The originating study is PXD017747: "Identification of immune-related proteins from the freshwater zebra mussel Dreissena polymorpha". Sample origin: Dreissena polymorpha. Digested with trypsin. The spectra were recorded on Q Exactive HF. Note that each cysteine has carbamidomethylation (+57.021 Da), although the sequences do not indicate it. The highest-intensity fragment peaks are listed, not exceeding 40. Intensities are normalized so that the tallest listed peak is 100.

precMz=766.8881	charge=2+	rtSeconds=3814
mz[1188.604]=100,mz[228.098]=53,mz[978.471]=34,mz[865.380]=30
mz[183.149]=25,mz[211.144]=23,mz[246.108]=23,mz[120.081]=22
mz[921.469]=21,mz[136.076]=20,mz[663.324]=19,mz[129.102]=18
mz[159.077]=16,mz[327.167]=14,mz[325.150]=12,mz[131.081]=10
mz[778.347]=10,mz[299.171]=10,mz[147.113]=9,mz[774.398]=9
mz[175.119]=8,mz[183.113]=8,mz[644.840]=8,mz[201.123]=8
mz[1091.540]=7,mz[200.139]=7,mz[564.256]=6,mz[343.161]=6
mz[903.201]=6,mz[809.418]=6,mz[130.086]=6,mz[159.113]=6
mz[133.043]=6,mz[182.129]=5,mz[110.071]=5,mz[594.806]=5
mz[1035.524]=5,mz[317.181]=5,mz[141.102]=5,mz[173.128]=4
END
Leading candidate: SASVPIISDVTCQR
How sure: 0.99
Modified residues: only the fixed ones
Matched intensity: 68%
Bonds covered: 10 of 13
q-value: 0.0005
From protein: Peptidase S1 domain-containing protein (DPMN_026703, A0A9D4RDS5)
Position in protein: 140-153
Protein's organism: Dreissena polymorpha
Neutral mass: 1531.762 Da
Order taken from the database: S1-A2, T11-Q13
Matched peaks: 131.081: a2, 133.043: imm(C(cam)), 159.077: b2, 173.128: internal IS-CO, 175.119: y1, 183.113: internal IS-H2O, 183.149: internal PI-CO, 201.123: internal IS, 211.144: internal PI, 228.098: b3-H2O, 246.108: b3, 327.167: b4-H2O, 564.256: y4, 594.806: y10 2+, 663.324: y5, 778.347: y6, 865.380: y7, 978.471: y8, 1091.540: y9, 1188.604: y10